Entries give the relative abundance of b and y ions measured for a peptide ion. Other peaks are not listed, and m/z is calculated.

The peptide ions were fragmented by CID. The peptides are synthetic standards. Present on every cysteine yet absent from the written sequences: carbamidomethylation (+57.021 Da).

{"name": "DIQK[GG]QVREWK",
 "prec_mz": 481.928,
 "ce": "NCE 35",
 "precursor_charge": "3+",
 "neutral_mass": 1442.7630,
 "ms2": {"229.118": [6, "b2"],"309.672": [2, "y4²⁺"],"333.192": [11, "y2"],"357.177": [2, "b3"],"359.206": [3, "y5²⁺"],"423.235": [7, "y6²⁺"],"462.235": [2, "y3"],"544.304": [23, "y7²⁺"],"556.296": [12, "b8²⁺"],"599.315": [8, "b4"],"608.333": [100, "y8²⁺"],"649.336": [2, "b9²⁺"],"664.875": [1, "y9²⁺"]}}

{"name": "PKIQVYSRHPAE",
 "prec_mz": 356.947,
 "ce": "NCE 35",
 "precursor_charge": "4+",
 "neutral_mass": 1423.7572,
 "ms2": {"148.060": [20, "y1"],"219.098": [2, "y2"],"226.155": [2, "b2"],"283.687": [2, "b5²⁺"],"316.150": [17, "y3"],"320.163": [8, "y8³⁺"],"324.859": [3, "b8³⁺"],"339.239": [3, "b3"],"348.675": [7, "y6²⁺"],"365.218": [5, "b6²⁺"],"370.545": [91, "b9³⁺"],"400.544": [2, "y10³⁺"],"402.896": [14, "b10³⁺"],"408.734": [1, "b7²⁺"],"426.575": [100, "b11³⁺"],"430.206": [2, "y7²⁺"],"443.242": [6, "y11³⁺"],"467.298": [1, "b4"],"479.741": [3, "y8²⁺"],"486.785": [7, "b8²⁺"],"543.770": [1, "y9²⁺"],"555.314": [27, "b9²⁺"],"603.841": [1, "b10²⁺"]}}

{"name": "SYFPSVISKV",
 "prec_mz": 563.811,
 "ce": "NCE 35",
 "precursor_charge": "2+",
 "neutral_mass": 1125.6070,
 "ms2": {"246.181": [6, "y2"],"251.103": [16, "b2"],"333.213": [17, "y3"],"365.229": [5, "y7²⁺"],"398.171": [5, "b3"],"438.763": [67, "y8²⁺"],"446.297": [20, "y4"],"495.224": [9, "b4"],"505.271": [40, "b9²⁺"],"520.295": [5, "y9²⁺"],"545.366": [19, "y5"],"582.256": [4, "b5"],"632.398": [7, "y6"],"681.324": [10, "b6"],"729.451": [100, "y7"],"794.408": [14, "b7"],"876.519": [46, "y8"],"881.440": [7, "b8"],"1009.535": [6, "b9"]}}